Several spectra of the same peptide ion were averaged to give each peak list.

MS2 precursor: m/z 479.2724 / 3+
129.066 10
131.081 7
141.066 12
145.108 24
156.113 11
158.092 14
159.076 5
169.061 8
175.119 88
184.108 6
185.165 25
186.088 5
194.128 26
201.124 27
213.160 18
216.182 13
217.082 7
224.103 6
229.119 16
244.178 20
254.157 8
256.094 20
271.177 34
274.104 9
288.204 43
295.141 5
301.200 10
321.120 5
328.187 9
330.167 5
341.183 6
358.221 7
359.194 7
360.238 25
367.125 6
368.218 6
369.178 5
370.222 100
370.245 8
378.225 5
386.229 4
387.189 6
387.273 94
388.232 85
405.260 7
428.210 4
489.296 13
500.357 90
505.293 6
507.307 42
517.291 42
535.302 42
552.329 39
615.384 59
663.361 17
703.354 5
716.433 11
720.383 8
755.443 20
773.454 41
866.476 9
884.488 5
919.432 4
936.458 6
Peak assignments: 175.119 -> y1 | 288.204 -> y2 | 387.273 -> y3 | 500.357 -> y4 | 615.384 -> y5 | 716.433 -> y6 | 773.454 -> y7 | 244.178 -> b1 | 301.200 -> b2 | 388.232 -> b3 | 535.302 -> b4 | 663.361 -> b5 | 720.383 -> b6 | 936.458 -> b8 | 158.092 -> y1-NH3 | 271.177 -> y2-NH3 | 370.245 -> y3-NH3 | 755.443 -> y7-H2O | 378.225 -> y7-H2O++ | 884.488 -> y8-NH3 | 370.222 -> b3-H2O | 517.291 -> b4-H2O | 703.354 -> b6-NH3 | 919.432 -> b8-NH3 | 216.182 -> a1 | 360.238 -> a3 | 507.307 -> a4 | 131.081 -> internal GT-CO | 141.066 -> internal GT-H2O | 159.076 -> internal GT | 185.165 -> internal IV-CO | 186.088 -> internal QG | 201.124 -> internal DI-CO | 213.160 -> internal IV | 217.082 -> internal TD | 229.119 -> internal DI | 256.094 -> internal GTD-H2O | 274.104 -> internal GTD | 328.187 -> internal DIV | 330.167 -> internal TDI | 387.189 -> internal GTDI | 145.108 -> whole tag
ID: [iTRAQ4plex]-VGSFQGTDIVIR - 0.99
Modified residues: an iTRAQ 4-plex tag on the N-terminus
Molecular formula: C61[13C]3H106N17[15N]O19
Bonds covered: 11 of 11

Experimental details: Material from Plasmodium falciparum was analysed. The experiment used HCD for fragmentation.